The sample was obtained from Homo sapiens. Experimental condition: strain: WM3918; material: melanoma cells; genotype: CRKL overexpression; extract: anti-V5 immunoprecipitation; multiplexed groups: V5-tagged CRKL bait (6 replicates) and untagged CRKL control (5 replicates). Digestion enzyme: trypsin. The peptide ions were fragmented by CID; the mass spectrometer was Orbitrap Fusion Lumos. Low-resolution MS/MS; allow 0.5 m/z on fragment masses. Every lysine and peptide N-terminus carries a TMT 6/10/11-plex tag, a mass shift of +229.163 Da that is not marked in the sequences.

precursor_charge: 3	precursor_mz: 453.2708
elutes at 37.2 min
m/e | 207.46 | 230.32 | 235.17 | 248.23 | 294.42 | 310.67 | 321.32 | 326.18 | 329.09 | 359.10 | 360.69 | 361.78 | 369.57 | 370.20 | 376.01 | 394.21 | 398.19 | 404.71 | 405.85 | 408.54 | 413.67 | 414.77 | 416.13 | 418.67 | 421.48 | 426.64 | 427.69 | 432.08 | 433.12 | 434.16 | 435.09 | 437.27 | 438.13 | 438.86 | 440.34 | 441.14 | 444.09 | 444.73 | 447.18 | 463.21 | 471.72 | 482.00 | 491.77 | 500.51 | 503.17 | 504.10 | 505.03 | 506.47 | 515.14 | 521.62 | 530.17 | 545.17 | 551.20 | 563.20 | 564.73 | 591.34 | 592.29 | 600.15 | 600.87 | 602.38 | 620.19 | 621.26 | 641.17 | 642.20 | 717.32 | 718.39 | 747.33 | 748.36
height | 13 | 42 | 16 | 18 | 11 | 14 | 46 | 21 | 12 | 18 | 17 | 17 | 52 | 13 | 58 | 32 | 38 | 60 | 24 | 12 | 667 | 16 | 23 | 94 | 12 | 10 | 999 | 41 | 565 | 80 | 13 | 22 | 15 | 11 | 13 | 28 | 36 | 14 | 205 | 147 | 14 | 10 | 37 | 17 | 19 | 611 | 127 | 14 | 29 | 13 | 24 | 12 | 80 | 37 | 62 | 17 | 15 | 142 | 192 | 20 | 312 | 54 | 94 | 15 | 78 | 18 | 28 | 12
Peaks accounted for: {"y4(2+)": 321.32, "y5(2+)": 369.57, "y1": 376.01, "b6-H2O(2+)": 418.67, "b6(2+)": 427.69, "y2": 433.12, "y2+i": 434.16, "parent-H2O(3+)": 447.18, "b7(2+)": 463.21, "b8(2+)": 491.77, "y3": 504.10, "y3+i": 505.03, "y8(2+)": 515.14, "b3": 563.20, "b4": 620.19, "b4+i": 621.26, "y4": 641.17, "y4+i": 642.20, "b5": 717.32, "b5+i": 718.39}
Rank 1: VSFGPHAGK - secure
Molecular formula: C57[13C]8H102N14[15N]2O15
Error: -1.0 ppm
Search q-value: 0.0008
Organism: Homo sapiens
Order taken from the database: S2-F3